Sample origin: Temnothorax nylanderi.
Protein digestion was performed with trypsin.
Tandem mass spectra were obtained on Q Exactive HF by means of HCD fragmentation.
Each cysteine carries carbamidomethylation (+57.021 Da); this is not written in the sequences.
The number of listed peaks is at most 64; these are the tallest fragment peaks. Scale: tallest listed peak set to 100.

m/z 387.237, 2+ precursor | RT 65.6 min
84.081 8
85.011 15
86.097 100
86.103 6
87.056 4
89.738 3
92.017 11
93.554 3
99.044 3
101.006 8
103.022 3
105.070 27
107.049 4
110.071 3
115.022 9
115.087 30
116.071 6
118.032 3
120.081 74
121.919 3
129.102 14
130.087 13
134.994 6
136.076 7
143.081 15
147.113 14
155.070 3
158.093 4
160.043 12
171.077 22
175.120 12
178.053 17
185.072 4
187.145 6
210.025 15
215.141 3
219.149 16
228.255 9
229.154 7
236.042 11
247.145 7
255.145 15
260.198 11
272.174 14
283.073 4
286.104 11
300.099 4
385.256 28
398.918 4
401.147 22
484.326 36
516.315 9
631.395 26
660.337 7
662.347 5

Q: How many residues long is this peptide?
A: 7 residues long.

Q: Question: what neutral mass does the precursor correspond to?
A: Neutral mass: 772.459 Da; formula: (m/z − 1.00728) × 2.

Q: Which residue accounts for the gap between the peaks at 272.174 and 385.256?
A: Observed difference: 113.082. Matching residue: leucine or isoleucine (L/I). Residue mass: 113.084.

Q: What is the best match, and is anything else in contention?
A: AAFVLPR 0.98

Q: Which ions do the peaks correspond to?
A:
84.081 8 unassigned
85.011 15 unassigned
86.097 100 imm. L/I
86.103 6 unassigned
87.056 4 unassigned
89.738 3 unassigned
92.017 11 unassigned
93.554 3 unassigned
99.044 3 unassigned
101.006 8 unassigned
103.022 3 unassigned
105.070 27 unassigned
107.049 4 unassigned
110.071 3 unassigned
115.022 9 unassigned
115.087 30 a2+
116.071 6 unassigned
118.032 3 unassigned
120.081 74 imm. F
121.919 3 unassigned
129.102 14 unassigned
130.087 13 unassigned
134.994 6 unassigned
136.076 7 unassigned
143.081 15 b2+
147.113 14 unassigned
155.070 3 unassigned
158.093 4 y1-NH3+
160.043 12 unassigned
171.077 22 unassigned
175.120 12 y1+
178.053 17 unassigned
185.072 4 unassigned
187.145 6 unassigned
210.025 15 unassigned
215.141 3 unassigned
219.149 16 FV-CO internal
228.255 9 unassigned
229.154 7 unassigned
236.042 11 unassigned
247.145 7 FV internal
255.145 15 y2-NH3+
260.198 11 unassigned
272.174 14 y2+
283.073 4 unassigned
286.104 11 unassigned
300.099 4 unassigned
385.256 28 y3+
398.918 4 unassigned
401.147 22 unassigned
484.326 36 y4+
516.315 9 unassigned
631.395 26 y5+
660.337 7 unassigned
662.347 5 unassigned

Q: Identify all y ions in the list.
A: y1, y2, y3, y4 and y5.

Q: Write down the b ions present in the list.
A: b2.

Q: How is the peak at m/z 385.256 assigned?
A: m/z 385.256 is assigned as y3+, that is, the last 3 residues (LPR), charge 1+.